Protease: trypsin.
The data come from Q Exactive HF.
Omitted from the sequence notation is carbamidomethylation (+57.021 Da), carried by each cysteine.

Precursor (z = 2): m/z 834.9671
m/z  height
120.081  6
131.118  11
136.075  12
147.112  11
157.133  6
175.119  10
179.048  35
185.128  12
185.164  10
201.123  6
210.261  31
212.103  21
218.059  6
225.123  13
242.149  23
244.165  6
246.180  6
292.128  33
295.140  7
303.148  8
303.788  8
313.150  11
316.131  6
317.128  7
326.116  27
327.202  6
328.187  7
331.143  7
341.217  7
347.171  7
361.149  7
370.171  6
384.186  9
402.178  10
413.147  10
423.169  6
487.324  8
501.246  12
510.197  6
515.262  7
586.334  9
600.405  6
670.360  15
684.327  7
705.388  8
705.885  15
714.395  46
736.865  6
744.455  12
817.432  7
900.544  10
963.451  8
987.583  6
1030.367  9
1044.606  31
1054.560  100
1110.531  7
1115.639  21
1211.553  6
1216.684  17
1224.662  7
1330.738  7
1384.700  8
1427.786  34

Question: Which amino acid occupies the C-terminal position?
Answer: Lysine (K)

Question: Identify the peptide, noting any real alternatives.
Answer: {"LQPNTAGSGVSGILQVK": "99%"}

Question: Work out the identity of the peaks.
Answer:
714.395 → y15^2+
1427.786 → y15
1044.606 → y11
242.149 → b2
1115.639 → y12
1216.684 → y13
705.885 → y15-NH3^2+
225.123 → b2-NH3
744.455 → y7
147.112 → y1
313.150 → PNT internal
900.544 → y9
384.186 → PNTA internal
705.388 → y15-H2O^2+
487.324 → y4
295.140 → PNT-H2O internal
1330.738 → y14
341.217 → LQV internal
600.405 → y5
246.180 → y2
987.583 → y10
Likely interfering peptide: AIVCGIPSSLPAQAQR [z=2] - y1 175.119, b2 185.128, b5 501.246, y6 670.360, y10 1054.560, y12 1224.662, y13 1384.700